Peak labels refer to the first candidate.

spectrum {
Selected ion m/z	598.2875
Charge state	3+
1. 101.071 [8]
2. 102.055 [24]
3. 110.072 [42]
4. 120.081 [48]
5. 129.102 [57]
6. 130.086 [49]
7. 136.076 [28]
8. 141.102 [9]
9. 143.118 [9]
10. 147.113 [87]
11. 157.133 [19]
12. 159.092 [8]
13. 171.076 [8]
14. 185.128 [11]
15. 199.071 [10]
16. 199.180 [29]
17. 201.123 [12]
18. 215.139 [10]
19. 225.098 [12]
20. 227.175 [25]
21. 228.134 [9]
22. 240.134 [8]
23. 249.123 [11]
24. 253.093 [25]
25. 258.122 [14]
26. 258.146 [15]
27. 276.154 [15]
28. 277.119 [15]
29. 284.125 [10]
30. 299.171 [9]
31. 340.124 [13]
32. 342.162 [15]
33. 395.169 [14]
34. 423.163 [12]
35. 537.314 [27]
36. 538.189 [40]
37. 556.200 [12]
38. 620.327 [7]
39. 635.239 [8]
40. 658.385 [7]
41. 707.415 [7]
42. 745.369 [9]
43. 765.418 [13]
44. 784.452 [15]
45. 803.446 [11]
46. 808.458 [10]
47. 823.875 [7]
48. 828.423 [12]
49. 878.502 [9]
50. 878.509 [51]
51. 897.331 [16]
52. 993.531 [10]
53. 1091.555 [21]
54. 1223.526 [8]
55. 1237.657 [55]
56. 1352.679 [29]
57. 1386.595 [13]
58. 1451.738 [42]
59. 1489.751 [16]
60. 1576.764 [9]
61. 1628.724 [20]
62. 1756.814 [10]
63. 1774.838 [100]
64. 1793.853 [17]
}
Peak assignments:
y1	147.113
y2	276.154
y6	765.418
y7	878.509
y8	993.531
y10	1237.657
y11	1352.679
y12	1489.751
y12^2	745.369
y13	1576.764
b5	556.200
b14^2	823.875
y1-18	129.102
y1-17	130.086
y2-18	258.146
b2-18	199.071
b4-18	423.163
b5-18	538.189
b6-18	635.239
b8-18	897.331
b11-18	1223.526
b12-18	1386.595
b14-18	1628.724
a1	102.055
internal SH	225.098
internal HD	253.093
internal SHD	340.124
imm(H)	110.072
imm(F)	120.081
imm(Y)	136.076
Matches:
1) ESSHDPFDLGRYLEK | 0.99
Monoisotopic mass: 1791.8428 Da
Intensity explained: 58%
Backbone bonds with an ion: 9 of 14
Protein: Reticulon (rtn1a, Q4G5V7)
Position in protein: 201-215
Residues whose order the peaks leave open: E1-S2, P6-F7, G10-L13

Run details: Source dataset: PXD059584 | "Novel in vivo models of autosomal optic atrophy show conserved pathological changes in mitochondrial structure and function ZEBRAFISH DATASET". The analysed material came from Danio rerio. Sample details: material: larval heads. Digest: trypsin. Note that the instrument was Q Exactive. Processing: isotope clusters collapsed and converted to charge 1; other peaks left as measured.